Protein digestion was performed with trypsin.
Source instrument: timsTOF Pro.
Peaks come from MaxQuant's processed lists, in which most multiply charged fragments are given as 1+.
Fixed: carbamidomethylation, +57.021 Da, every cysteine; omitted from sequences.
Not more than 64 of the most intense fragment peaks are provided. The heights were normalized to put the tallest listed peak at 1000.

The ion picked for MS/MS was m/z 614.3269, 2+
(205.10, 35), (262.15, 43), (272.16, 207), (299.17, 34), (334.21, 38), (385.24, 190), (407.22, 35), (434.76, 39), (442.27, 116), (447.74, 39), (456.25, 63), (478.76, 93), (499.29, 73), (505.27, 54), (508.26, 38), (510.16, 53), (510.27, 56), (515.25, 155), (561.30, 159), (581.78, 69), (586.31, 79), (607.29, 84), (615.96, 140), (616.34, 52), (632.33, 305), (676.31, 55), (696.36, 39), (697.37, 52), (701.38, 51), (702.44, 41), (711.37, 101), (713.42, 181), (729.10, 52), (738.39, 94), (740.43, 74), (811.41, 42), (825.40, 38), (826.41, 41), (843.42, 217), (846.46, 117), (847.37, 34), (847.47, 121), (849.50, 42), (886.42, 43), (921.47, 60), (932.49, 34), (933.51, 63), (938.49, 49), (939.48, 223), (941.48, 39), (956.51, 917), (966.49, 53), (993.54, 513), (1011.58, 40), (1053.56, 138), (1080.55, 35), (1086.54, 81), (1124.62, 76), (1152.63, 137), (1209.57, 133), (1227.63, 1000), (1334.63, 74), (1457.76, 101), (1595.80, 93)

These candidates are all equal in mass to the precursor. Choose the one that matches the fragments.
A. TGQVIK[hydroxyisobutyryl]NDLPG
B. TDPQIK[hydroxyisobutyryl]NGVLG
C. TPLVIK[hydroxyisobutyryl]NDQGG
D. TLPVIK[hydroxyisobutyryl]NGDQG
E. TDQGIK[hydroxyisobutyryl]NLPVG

It's E: TDQGIK[hydroxyisobutyryl]NLPVG.

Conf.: very likely
Fragment assignments:
m/z 272.16: y3
m/z 385.24: y4
m/z 499.29: y5
m/z 713.42: y6
m/z 442.27: y8++
m/z 1011.58: y9
m/z 515.25: b5
m/z 843.42: b7
m/z 956.51: b8
m/z 478.76: b8++
m/z 1053.56: b9
m/z 1152.63: b10
m/z 711.37: b6-H2O
m/z 938.49: b8-H2O
m/z 939.48: b8-NH3
m/z 299.17: internal QGI